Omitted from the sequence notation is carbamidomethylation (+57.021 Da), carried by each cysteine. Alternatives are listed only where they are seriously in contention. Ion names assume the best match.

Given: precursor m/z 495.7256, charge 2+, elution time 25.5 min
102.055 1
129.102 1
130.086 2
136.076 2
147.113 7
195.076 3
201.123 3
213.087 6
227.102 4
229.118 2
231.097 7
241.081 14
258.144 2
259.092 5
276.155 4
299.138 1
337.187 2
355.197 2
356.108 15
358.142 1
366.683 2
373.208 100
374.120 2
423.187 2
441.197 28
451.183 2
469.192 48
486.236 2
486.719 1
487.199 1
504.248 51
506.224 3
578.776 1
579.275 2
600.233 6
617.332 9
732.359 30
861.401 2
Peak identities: {"147.113": "y1 +K", "276.155": "y2 +E", "373.208": "y3 +P", "504.248": "y4 +M", "617.332": "y5 +L", "732.359": "y6 +D", "366.683": "y6++", "861.401": "y7 +E", "259.092": "b2 +EE", "374.120": "b3 +D", "487.199": "b4 +L", "129.102": "y1-H2O", "130.086": "y1-NH3", "258.144": "y2-H2O", "355.197": "y3-H2O", "486.236": "y4-H2O", "241.081": "b2-H2O", "356.108": "b3-H2O", "469.192": "b4-H2O", "600.233": "b5-H2O", "102.055": "a1", "231.097": "a2", "486.719": "precursor-H2O++", "201.123": "int(DL-CO)", "227.102": "int(PE)", "229.118": "int(DL)", "358.142": "int(MPE)"}
Suggested sequence: EEDLMPEK (0.99)
Mods: none
Calculated mass: 989.4376 Da
Precursor error: -0.9 ppm
Explained intensity: 86%
Backbone bonds with an ion: 7 of 7
Order not shown by the fragments: none

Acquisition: Sample conditions: run type: standard. Which fragmentation method? HCD. Source: synthetic peptides.